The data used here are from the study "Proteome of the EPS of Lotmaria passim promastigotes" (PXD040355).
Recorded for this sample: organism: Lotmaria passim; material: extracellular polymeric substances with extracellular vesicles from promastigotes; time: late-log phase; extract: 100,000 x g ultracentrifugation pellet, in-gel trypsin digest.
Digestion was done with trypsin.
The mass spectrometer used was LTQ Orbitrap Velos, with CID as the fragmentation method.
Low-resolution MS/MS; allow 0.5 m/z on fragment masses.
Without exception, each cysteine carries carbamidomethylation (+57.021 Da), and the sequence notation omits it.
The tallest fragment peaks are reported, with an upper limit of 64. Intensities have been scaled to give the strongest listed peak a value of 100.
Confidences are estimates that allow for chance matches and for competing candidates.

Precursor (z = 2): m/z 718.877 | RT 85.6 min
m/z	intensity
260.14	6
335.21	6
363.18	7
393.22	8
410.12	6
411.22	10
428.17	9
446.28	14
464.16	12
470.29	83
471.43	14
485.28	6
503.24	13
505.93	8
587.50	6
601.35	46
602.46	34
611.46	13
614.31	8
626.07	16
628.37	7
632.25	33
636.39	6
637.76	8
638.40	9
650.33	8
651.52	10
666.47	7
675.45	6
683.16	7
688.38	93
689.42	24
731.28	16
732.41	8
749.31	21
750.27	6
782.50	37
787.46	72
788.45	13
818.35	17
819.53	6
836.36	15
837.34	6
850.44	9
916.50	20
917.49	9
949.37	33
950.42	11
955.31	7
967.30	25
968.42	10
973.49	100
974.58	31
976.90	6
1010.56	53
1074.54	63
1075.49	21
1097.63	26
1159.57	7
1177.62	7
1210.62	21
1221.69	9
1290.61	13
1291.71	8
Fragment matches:
- y2 +LK, 260.14
- y4 +PI, 470.29
- y5 +M, 601.35
- y6 +S, 688.38
- y7 +V, 787.46
- y8 +E, 916.50
- y9 +G, 973.49
- y10 +T, 1074.54
- y11 +F, 1221.69
- y11^2, 611.46
- y13^2 +GA, 675.45
- b4, 363.18
- b5 +T, 464.16
- b7 +GE, 650.33
- b8 +V, 749.31
- b9 +S, 836.36
- b10 +M, 967.30
- b12 +PI, 1177.62
- b13 +L, 1290.61
- y13-H2O^2, 666.47
- b5-H2O, 446.28
- b6-H2O, 503.24
- b7-H2O, 632.25
- b8-H2O, 731.28
- b9-H2O, 818.35
- b10-H2O, 949.37
- b12-H2O, 1159.57
- a4, 335.21
- y4 isotope, 471.43
- y6 isotope, 689.42
- b8-H2O isotope, 732.41
- b8 isotope, 750.27
- y7 isotope, 788.45
- b9-H2O isotope, 819.53
- b9 isotope, 837.34
- y8 isotope, 917.49
- b10-H2O isotope, 950.42
- b10 isotope, 968.42
- y9 isotope, 974.58
- y10 isotope, 1075.49
- b13 isotope, 1291.71
First choice: SGAFTGEVSMPILK (prob. 99%)
PTMs: none
Molecular formula: C64H105N15O20S
Monoisotopic mass: 1435.7381 Da
Explained intensity: 75%
Neutral mass: 1435.739 Da
Order not shown by the fragments: G2-A3, P11-I12